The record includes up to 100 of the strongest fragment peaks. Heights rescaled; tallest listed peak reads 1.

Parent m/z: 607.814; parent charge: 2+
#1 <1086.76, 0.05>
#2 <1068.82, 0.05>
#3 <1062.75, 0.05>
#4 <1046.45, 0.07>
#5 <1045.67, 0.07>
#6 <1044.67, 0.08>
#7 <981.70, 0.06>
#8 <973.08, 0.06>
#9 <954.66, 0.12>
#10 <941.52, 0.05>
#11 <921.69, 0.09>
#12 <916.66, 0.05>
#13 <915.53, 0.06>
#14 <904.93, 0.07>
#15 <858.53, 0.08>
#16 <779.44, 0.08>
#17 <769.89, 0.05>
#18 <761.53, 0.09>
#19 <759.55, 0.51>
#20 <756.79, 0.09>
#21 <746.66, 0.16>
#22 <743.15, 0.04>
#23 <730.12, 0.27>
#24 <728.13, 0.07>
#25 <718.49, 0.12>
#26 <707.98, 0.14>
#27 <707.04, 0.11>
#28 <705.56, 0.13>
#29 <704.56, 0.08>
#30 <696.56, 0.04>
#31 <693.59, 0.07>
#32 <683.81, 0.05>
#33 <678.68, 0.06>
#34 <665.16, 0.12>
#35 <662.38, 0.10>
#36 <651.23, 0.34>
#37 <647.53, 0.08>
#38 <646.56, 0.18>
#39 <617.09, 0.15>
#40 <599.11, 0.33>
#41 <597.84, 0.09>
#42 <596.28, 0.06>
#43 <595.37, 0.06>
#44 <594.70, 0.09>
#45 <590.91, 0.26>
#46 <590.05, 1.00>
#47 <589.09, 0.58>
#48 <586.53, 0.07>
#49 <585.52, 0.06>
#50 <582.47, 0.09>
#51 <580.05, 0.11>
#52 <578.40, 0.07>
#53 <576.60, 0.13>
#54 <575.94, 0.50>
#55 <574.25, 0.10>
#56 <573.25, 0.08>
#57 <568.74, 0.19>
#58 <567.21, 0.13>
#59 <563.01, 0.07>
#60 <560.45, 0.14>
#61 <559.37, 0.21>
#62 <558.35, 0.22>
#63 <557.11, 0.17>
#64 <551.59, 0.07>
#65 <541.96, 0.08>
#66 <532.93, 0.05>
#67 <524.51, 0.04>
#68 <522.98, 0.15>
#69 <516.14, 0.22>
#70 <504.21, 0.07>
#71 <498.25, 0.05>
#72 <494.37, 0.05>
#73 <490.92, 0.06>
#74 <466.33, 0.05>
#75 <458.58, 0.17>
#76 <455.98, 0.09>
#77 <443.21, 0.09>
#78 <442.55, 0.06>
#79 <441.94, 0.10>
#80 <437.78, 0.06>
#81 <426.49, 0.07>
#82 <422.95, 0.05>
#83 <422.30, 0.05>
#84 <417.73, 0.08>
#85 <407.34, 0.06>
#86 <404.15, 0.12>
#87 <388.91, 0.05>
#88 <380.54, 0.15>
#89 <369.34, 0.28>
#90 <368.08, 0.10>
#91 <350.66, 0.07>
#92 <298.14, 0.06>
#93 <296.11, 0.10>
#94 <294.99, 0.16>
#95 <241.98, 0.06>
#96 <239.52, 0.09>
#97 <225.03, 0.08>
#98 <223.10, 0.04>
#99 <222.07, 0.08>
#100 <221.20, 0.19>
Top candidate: VAEGVLSHQM[Oxidation]K
Confidence in the match: 0.99
Mods: oxidation on M10; Molecular formula: C51H87N15O17S; Calculated mass: 1213.6125 Da; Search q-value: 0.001; Neutral mass: 1213.613 Da; Stretches of unproven order: V1-A2, S7-H8
Marked peaks:
759.55  y6
599.11  prec-H2O++
646.56  y5
458.58  y8++
380.54  y6++
522.98  y9++
921.69  b9
1044.67  y9
858.53  y7
647.53  y5 iso1
551.59  b6-H2O
1045.67  y9 iso1
915.53  y8
422.30  y3
1068.82  b10

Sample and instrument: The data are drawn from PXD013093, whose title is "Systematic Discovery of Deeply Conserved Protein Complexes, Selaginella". Sample origin: Selaginella moellendorffii. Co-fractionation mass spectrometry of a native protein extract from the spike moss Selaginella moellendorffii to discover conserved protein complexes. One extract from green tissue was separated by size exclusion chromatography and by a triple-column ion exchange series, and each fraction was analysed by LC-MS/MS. Sample details: run type: fraction series; material: green tissue; extract: native protein extract, size exclusion chromatography; fraction: SEC fraction 40. Proteins were cut into peptides with trypsin. Measured on Orbitrap Fusion Lumos. Fragment m/z values are accurate only to about 0.5.